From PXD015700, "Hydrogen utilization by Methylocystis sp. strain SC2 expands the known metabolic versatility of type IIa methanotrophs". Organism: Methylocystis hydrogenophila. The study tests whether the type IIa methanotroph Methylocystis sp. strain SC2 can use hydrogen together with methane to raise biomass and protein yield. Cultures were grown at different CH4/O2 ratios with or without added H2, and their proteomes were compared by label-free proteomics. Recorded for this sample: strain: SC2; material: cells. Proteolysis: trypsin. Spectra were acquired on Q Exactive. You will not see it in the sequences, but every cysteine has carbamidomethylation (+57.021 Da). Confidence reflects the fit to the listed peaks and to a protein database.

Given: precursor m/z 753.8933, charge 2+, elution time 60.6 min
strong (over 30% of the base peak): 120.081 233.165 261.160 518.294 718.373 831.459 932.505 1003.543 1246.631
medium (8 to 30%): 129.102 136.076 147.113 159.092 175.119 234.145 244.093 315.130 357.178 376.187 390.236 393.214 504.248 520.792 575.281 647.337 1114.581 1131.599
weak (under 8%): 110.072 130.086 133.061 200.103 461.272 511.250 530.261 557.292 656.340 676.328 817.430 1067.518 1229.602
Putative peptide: FLDQATLAEGAGVSK - almost certain, 99%
Mods: none
Chemical formula: C66H107N17O23
Monoisotopic mass: 1505.7726 Da
Precursor error: -0.3 ppm
Intensity explained: 87%
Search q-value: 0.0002
Neutral mass: 1505.772 Da
Order taken from the database: F1-L2, G12-V13
Annotation: {"immonium F": 120.081, "y1-H2O": 129.102, "y1-NH3": 130.086, "y1": 147.113, "QA internal": 200.103, "a2": 233.165, "y2": 234.145, "DQ internal": 244.093, "b2": 261.160, "DQA internal": 315.130, "LDQ internal": 357.178, "b3": 376.187, "y4": 390.236, "y5": 461.272, "b4": 504.248, "y6": 518.294, "b5": 575.281, "y7": 647.337, "b6": 676.328, "y8": 718.373, "y9": 831.459, "y10": 932.505, "y11": 1003.543, "y12-NH3": 1114.581, "y12": 1131.599, "y13-NH3": 1229.602, "y13": 1246.631}